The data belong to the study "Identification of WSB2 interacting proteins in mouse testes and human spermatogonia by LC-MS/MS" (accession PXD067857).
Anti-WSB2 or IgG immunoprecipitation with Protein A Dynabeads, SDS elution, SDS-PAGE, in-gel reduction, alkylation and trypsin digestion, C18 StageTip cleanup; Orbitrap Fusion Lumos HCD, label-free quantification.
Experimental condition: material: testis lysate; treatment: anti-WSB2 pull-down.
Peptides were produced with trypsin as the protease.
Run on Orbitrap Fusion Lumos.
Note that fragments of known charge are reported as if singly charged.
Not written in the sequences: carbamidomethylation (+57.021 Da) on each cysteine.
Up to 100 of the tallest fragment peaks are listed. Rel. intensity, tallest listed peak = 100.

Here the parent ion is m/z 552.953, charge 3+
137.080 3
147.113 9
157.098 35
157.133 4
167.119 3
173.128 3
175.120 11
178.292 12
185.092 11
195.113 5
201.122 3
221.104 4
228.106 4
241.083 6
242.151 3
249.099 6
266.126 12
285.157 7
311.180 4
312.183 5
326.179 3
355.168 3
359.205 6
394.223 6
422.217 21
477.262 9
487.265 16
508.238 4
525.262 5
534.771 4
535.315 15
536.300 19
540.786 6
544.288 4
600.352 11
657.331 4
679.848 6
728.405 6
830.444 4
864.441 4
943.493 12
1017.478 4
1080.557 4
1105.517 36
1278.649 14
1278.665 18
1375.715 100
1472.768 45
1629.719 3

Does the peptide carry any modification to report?
No, none.

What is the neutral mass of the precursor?
Neutral mass = 3 × (m/z − 1.00728) = 1655.837 Da.

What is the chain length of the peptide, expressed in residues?
Number of residues: 16.

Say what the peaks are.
[(175.120, "y(1)"), (359.205, "y(3)"), (487.265, "y(5)"), (600.352, "y(6)"), (728.405, "y(7)"), (943.493, "y(9)"), (1080.557, "y(10)"), (540.786, "y(10)++"), (1278.649, "y(12)"), (1375.715, "y(13)"), (1472.768, "y(14)"), (185.092, "b(2)"), (679.848, "y(13)-NH3++"), (157.098, "a(2)"), (167.119, "PP-CO internal"), (195.113, "PP internal"), (242.151, "QL internal")]

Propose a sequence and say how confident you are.
SPPPPTHNTQLGAPSR (prob. 99%)

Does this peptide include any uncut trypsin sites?
The peptide contains none.

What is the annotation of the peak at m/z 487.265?
Ion y(5) is the peak at m/z 487.265: the last 5 residues (GAPSR), charge 1+.